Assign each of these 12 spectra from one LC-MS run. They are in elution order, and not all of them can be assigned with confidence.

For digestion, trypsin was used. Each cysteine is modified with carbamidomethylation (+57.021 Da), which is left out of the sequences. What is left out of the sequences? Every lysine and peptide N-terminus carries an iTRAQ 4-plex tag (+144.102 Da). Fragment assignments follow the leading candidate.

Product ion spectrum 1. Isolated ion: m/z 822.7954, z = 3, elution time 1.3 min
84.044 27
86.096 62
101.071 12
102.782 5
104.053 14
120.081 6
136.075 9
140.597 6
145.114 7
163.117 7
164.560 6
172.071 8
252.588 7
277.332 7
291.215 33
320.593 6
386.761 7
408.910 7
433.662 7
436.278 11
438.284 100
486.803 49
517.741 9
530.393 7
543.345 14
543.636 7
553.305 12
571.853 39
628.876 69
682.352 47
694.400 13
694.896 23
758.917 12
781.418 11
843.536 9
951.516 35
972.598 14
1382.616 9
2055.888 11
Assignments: 291.215 y1 | 438.284 y2 | 553.305 y3 | 682.352 y4 | 781.418 y5 | 951.516 y7 | 530.393 b2 | 386.761 b4²⁺ | 972.598 b6 | 486.803 b6²⁺ | 543.345 b7²⁺ | 571.853 b8²⁺ | 628.876 b9²⁺ | 694.400 b10²⁺ | 172.071 int(GN) | 84.044 imm E-H2O | 86.096 imm L/I | 101.071 imm Q | 104.053 imm M | 120.081 imm F
ID: LKLEAELGNMQGLVEDFK, secure

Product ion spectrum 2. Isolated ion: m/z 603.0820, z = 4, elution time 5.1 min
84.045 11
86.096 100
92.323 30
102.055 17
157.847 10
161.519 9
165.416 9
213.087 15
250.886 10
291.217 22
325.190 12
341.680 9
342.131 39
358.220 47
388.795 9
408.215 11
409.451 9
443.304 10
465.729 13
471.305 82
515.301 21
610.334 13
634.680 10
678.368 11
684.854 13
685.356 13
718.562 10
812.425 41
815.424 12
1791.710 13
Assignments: 291.217 y1 | 515.301 y3 | 678.368 y4 | 815.424 y5 | 408.215 y5²⁺ | 465.729 y6²⁺ | 358.220 b2 | 471.305 b3 | 812.425 b6 | 684.854 y10-NH3²⁺ | 443.304 a3 | 213.087 int(PD) | 342.131 int(PDE) | 84.045 imm E-H2O | 86.096 imm L/I | 102.055 imm E | 685.356 y10-NH3²⁺ isotope
ID: NVIPDEVLQTLLDHYSHK, probable

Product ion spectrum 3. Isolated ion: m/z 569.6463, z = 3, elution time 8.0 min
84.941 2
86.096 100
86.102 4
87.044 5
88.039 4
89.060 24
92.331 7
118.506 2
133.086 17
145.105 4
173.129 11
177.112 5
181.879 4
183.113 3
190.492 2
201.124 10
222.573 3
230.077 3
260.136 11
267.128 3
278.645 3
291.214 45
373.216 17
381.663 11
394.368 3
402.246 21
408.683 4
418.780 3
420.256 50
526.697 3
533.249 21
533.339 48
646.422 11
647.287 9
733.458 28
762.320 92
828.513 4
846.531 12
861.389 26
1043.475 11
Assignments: 291.214 y1 | 420.256 y2 | 533.339 y3 | 646.422 y4 | 733.458 y5 | 846.531 y6 | 260.136 b1 | 373.216 b2 | 533.249 b3 | 647.287 b4 | 762.320 b5 | 861.389 b6 | 402.246 y2-H2O | 1043.475 b8-H2O | 173.129 int(LS-CO) | 183.113 int(LS-H2O) | 201.124 int(LS) | 230.077 int(ND) | 86.096 imm L/I | 88.039 imm D
ID: DICNDVLSLLEK, secure

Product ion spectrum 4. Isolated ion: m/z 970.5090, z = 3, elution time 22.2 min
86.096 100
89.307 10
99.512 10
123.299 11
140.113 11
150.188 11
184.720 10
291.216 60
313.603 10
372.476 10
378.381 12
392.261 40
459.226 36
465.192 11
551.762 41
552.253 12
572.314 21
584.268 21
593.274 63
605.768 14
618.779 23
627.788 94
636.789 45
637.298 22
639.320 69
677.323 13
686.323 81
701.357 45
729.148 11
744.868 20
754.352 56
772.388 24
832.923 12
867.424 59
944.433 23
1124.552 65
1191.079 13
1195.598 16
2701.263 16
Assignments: 291.216 y1 | 392.261 y2 | 639.320 y4 | 754.352 y5 | 867.424 y6 | 1124.552 y9 | 1195.598 y10 | 459.226 b3 | 572.314 b4 | 701.357 b5 | 772.388 b6 | 944.433 b8 | 86.096 imm L/I
ID: AQDIEAGDGTTSVVIIAGSLLDSCTK, probable

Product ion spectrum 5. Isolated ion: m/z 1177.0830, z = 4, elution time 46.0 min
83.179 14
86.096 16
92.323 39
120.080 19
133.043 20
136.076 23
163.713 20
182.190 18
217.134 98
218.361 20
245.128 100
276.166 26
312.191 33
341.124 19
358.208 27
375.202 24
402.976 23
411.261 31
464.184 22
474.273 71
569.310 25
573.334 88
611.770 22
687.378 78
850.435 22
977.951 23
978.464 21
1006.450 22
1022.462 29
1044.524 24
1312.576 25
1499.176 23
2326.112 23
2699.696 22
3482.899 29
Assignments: 276.166 y2 | 1022.462 y8 | 977.951 y17²⁺ | 375.202 b2 | 474.273 b3 | 573.334 b4 | 687.378 b5 | 850.435 b6 | 312.191 int(PTL) | 411.261 int(PTLV) | 86.096 imm L/I | 120.080 imm F | 133.043 imm C(cam) | 136.076 imm Y
ID: TEVVNYCTEAPFIQTLCPTLVLGPGSINQAHQPDEYLETR, uncertain

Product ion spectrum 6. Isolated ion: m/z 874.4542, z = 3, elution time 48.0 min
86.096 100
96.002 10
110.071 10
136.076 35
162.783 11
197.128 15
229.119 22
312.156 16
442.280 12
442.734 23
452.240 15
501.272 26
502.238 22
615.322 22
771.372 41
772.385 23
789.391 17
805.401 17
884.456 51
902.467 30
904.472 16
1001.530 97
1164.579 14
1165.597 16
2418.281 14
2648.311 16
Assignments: 805.401 y7 | 904.472 y8 | 501.272 y9²⁺ | 1164.579 y10 | 502.238 b3 | 615.322 b4 | 789.391 b6 | 902.467 b7 | 1001.530 b8 | 771.372 b6-H2O | 884.456 b7-H2O | 197.128 int(PV) | 229.119 int(DI) | 312.156 int(PVD) | 86.096 imm L/I | 136.076 imm Y
ID: QNDISSIVVELDYPVDISEVSR, probable

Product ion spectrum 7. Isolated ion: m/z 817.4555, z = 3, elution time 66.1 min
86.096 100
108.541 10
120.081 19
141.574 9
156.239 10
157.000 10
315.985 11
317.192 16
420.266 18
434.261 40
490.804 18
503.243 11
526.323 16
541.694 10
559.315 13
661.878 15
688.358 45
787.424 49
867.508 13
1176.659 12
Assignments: 317.192 y3 | 559.315 y5 | 688.358 y6 | 787.424 y7 | 867.508 b7 | 434.261 b7²⁺ | 490.804 b8²⁺ | 526.323 b9²⁺ | 661.878 b12²⁺ | 86.096 imm L/I
ID: RPGLEGLLAGVDNNLVELEAAR, probable

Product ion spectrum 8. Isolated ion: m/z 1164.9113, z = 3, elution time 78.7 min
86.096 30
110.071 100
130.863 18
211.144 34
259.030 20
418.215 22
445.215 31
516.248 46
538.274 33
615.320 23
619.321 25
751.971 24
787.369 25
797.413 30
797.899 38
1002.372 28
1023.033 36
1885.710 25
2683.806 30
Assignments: 538.274 y3 | 445.215 b3 | 516.248 b4 | 615.320 b5 | 787.369 b7 | 619.321 b11²⁺ | 797.413 b14²⁺ | 211.144 int(PL) | 86.096 imm L/I | 110.071 imm H
ID: DNAAVDGISLHLQDICPLLYSTDDAICSK, probable

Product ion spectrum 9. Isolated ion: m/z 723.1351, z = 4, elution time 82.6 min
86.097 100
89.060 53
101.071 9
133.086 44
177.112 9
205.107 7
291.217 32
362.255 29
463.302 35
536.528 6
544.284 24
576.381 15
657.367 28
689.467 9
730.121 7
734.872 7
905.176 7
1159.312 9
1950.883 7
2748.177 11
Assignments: 291.217 y1 | 362.255 y2 | 463.302 y3 | 576.381 y4 | 689.467 y5 | 544.284 b4 | 657.367 b5 | 86.097 imm L/I | 101.071 imm Q
ID: VNGELVDACDLIENDAQLSIITAK, probable

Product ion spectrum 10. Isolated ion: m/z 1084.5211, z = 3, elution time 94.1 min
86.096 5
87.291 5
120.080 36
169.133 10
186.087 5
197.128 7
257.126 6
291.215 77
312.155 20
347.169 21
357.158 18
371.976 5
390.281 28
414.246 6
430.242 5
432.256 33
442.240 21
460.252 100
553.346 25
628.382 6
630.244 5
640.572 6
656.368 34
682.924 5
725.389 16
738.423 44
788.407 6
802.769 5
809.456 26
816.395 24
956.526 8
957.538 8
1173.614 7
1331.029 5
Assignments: 291.215 y1 | 390.281 y2 | 553.346 y3 | 738.423 y5 | 809.456 y6 | 956.526 y7 | 347.169 b2 | 460.252 b3 | 656.368 b5 | 816.395 b6 | 442.240 b3-H2O | 432.256 a3 | 788.407 a6 | 169.133 int(PV-CO) | 186.087 int(GQ) | 197.128 int(PV) | 312.155 int(PVD) | 357.158 int(PVC) | 86.096 imm L/I | 120.080 imm F
ID: DSLPVCPVDASGCFTTEVTDFAGQYVK, probable

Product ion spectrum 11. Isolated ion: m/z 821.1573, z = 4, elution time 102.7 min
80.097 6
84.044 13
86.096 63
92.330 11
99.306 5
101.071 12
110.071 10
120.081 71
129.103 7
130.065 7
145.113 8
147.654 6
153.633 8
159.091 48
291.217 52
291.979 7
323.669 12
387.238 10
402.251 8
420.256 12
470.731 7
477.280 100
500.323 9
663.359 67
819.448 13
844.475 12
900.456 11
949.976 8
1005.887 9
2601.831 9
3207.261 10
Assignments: 291.217 y1 | 420.256 y2 | 477.280 y3 | 663.359 y4 | 819.448 y6 | 387.238 b2 | 500.323 b3 | 900.456 b14²⁺ | 949.976 b15²⁺ | 402.251 y2-H2O | 323.669 y4-NH3²⁺ | 844.475 b6-H2O | 84.044 imm E-H2O | 86.096 imm L/I | 101.071 imm Q | 110.071 imm H | 120.081 imm F | 159.091 imm W
ID: ELLNFTLLSDEDHQVCEQFGVWGEK, probable

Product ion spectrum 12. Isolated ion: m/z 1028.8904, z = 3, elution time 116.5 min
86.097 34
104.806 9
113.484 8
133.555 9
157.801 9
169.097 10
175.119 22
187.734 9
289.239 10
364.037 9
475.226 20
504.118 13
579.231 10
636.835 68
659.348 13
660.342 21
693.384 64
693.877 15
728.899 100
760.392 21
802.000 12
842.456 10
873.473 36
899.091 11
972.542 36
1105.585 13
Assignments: 175.119 y1 | 475.226 y4 | 659.348 y6 | 760.392 y7 | 873.473 y8 | 972.542 y9 | 636.835 b10²⁺ | 693.384 b11²⁺ | 728.899 b12²⁺ | 842.456 b14²⁺ | 169.097 int(PA) | 86.097 imm L/I
ID: FETERPSLPAIALNTDNVVLTAIANDR, probable